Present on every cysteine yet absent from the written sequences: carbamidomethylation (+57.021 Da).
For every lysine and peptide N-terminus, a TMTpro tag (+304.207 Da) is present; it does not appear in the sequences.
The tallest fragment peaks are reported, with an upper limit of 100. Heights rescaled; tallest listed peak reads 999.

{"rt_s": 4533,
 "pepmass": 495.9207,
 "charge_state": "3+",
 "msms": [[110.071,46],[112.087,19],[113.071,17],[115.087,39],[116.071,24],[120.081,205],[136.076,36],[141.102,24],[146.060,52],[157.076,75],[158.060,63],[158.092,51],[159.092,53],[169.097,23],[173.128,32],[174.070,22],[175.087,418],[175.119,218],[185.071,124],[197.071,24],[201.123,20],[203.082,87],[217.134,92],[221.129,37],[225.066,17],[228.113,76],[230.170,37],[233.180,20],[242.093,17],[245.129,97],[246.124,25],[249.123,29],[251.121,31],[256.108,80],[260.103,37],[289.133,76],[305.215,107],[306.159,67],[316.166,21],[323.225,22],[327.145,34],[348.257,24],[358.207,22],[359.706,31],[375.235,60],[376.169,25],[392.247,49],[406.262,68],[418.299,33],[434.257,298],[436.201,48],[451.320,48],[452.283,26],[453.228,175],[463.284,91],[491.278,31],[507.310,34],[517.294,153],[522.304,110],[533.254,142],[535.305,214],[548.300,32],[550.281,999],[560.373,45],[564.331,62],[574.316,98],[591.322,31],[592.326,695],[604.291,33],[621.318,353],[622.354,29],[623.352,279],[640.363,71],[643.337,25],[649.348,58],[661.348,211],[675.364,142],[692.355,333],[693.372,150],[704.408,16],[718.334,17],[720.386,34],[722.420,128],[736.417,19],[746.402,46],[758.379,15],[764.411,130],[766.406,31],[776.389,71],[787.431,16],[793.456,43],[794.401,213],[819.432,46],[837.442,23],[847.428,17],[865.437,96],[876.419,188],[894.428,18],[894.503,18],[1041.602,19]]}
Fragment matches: 550.281 is y(4), 592.326 is b(3), 621.318 is y(5), 692.355 is y(6), 434.257 is b(1), 175.119 is y(1), 535.305 is b(2), 794.401 is b(4), 120.081 is F immonium, 453.228 is y(3), 517.294 is b(2)-H2O, 533.254 is y(4)-NH3, 305.215 is whole tag, 574.316 is b(3)-H2O, 245.129 is PF internal, 865.437 is b(5), 217.134 is PF-CO internal, 289.133 is y(2)-NH3, 776.389 is b(4)-H2O, 406.262 is a(1), 306.159 is y(2), 564.331 is a(3), 159.092 is W immonium, 158.092 is y(1)-NH3, 436.201 is y(3)-NH3, 260.103 is GW(ox) internal, 507.310 is a(2), 604.291 is y(5)-NH3, 766.406 is a(4), 376.169 is PFM internal, 141.102 is AP-CO internal, 837.442 is a(5), 169.097 is AP internal, 316.166 is APF internal, 112.087 is R-NH3 immonium, 894.428 is y(7), 847.428 is b(5)-H2O
Top hit: ETGW(ox)AAPFMR
Conf.: 0.90
Formula: C61[13C]7H101N15[15N]2O18S | Error: -0.3 ppm | Intensity explained: 58% | Bonds covered: 9 of 9 | From protein: Synaptophysin (Syp, P07825) | Residues the ladder does not order: none

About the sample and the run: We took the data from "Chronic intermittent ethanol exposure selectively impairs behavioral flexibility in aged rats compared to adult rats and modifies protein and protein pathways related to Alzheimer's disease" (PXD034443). The sample derives from Rattus norvegicus. The sample: material: hippocampus; time: young adult (8 weeks old at start); tmt mix: ethanol gavage and water gavage rats; fraction: 4. Proteins were proteolysed with trypsin. Data were collected on Q Exactive HF.